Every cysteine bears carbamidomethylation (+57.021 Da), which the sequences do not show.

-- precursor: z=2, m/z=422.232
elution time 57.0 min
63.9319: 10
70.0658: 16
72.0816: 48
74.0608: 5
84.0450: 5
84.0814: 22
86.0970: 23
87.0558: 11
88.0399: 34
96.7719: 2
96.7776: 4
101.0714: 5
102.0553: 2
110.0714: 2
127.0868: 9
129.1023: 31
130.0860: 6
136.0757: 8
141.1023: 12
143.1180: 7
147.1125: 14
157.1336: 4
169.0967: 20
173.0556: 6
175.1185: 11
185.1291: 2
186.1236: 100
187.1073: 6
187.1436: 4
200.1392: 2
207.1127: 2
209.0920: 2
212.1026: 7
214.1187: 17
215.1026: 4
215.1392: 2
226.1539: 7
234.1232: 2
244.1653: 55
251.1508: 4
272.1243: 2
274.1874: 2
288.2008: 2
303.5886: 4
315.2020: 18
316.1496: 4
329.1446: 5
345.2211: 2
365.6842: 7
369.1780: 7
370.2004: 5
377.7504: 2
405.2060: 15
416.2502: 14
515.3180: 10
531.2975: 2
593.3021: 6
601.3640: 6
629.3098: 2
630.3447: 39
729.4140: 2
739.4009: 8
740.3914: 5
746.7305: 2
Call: NVDVTAPK (confidence 99%)
Elemental formula: C36H62N10O13
Explained intensity: 72%
Backbone bonds with an ion: 7 of 7
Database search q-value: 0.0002
Order not shown by the fragments: none
Peak assignments: 147.1125 (y1) | 244.1653 (y2) | 315.2020 (y3) | 416.2502 (y4) | 515.3180 (y5) | 630.3447 (y6) | 729.4140 (y7) | 214.1187 (b2) | 329.1446 (b3) | 129.1023 (y1-H2O) | 130.0860 (y1-NH3) | 226.1539 (y2-H2O) | 87.0558 (a1) | 186.1236 (a2) | 141.1023 (int. AP-CO) | 169.0967 (int. AP) | 187.1073 (int. VD-CO) | 215.1026 (int. VD) | 316.1496 (int. DVT) | 70.0658 (imm. P) | 72.0816 (imm. V) | 74.0608 (imm. T) | 84.0814 (imm. K-NH3) | 88.0399 (imm. D)

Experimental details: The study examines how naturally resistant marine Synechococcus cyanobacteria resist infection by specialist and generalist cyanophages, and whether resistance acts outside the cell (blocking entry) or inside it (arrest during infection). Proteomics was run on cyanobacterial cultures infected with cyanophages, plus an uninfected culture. Sample details: organism: Synechococcus; treatment: cyanophage infection. The digest was prepared with trypsin. Note that the data were acquired on Q Exactive with HCD fragmentation.